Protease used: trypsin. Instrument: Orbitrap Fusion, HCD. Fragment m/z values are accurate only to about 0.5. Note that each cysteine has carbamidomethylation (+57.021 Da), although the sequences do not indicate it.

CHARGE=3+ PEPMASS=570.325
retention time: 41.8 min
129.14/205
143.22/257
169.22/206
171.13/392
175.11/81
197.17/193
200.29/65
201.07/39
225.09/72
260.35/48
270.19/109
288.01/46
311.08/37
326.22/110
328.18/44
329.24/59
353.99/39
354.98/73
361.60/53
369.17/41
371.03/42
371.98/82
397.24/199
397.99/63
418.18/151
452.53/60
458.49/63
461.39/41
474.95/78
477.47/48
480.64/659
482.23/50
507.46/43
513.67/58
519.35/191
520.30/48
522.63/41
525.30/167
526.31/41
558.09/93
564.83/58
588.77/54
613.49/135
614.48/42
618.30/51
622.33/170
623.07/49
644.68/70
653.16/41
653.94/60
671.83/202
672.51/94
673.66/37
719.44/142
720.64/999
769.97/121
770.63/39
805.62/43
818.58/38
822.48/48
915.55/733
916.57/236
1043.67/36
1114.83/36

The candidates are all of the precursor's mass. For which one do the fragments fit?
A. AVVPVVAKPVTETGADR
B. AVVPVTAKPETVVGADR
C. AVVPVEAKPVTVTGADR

C, namely AVVPVEAKPVTVTGADR. Ion matches (b and y): 12 for A, 9 for B and 21 for C.

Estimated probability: 99%
Fragment annotation: 143.22 a2; 171.13 b2; 175.11 y1; 270.19 b3; 397.99 b8 2+; 418.18 y4; 458.49 y9 2+; 480.64 y14 3+; 519.35 y5; 520.30 y5 isotope; 558.09 y11 2+; 613.49 y12-H2O 2+; 618.30 y6; 622.33 y12 2+; 671.83 y13 2+; 719.44 y7; 720.64 y14 2+; 769.97 y15 2+; 818.58 y8; 915.55 y9; 916.57 y9 isotope; 1043.67 y10